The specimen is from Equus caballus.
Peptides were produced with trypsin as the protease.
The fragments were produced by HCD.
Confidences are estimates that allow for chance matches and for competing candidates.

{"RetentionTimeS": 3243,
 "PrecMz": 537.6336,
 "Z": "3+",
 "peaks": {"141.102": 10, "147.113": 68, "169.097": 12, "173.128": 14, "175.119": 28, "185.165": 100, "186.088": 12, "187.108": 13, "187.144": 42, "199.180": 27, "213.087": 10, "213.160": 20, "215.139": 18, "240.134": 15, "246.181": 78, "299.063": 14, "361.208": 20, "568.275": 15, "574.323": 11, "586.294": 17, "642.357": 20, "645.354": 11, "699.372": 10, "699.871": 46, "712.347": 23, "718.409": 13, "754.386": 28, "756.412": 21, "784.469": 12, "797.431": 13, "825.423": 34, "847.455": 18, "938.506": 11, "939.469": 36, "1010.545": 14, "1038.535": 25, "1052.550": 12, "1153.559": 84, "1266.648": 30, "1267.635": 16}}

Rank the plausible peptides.
VLDAVRGSPAANVDVK
Reliability: 99%

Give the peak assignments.
y1 (147.113), a2 (185.165), b2 (213.160), internal PAA (240.134), y2 (246.181), y3 (361.208), internal PAANVD (568.275), y5 (574.323), y13^2 (642.357), y6 (645.354), y7-NH3 (699.372), y14^2 (699.871), y15^2 (756.412)

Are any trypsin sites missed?
Number missed: 1, directly after R6.

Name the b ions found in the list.
b2.